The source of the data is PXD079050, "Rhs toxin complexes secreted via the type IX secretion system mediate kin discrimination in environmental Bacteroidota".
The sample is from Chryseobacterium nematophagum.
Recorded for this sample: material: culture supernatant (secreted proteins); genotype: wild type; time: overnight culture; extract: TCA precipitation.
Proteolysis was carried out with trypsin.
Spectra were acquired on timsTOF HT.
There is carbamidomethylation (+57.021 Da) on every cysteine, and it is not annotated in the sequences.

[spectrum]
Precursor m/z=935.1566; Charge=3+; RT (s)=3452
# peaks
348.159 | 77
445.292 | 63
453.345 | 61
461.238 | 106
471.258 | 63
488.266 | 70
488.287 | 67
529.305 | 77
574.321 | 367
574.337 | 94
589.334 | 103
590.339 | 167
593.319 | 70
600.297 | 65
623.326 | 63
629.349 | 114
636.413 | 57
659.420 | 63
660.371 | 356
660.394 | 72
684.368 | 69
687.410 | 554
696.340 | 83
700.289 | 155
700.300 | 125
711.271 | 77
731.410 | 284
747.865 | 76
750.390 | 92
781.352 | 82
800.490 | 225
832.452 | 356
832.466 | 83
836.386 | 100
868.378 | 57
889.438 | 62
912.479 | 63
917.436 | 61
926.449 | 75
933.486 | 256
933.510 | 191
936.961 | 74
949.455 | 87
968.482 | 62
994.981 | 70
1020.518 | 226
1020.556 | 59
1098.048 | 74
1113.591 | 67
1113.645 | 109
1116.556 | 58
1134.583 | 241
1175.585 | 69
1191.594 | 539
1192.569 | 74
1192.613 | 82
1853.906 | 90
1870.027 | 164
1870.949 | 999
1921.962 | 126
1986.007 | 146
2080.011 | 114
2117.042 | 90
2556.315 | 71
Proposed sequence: FAEILLINAEAANELGNSTTAATNLNK - 0.99
Modifications: none
Formula: C121H199N33O43
Calculated monoisotopic mass: 2802.4400 Da
Intensity explained: 57%
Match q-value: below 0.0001
Organism: Chryseobacterium nematophagum
Identified fragments: b3 348.159, int(ILLI) 453.345, b4 461.238, y4-NH3 471.258, y4 488.287, b5 574.321, y5 589.334, y6 660.371, b6 687.410, y7 731.410, b7 800.490, y8 832.452, y9 933.510, y19-NH3++ 936.961, y10 1020.518, y11-H2O 1116.556, y11 1134.583, y12 1191.594, b18-NH3 1853.906, b18 1870.949, y21 2117.042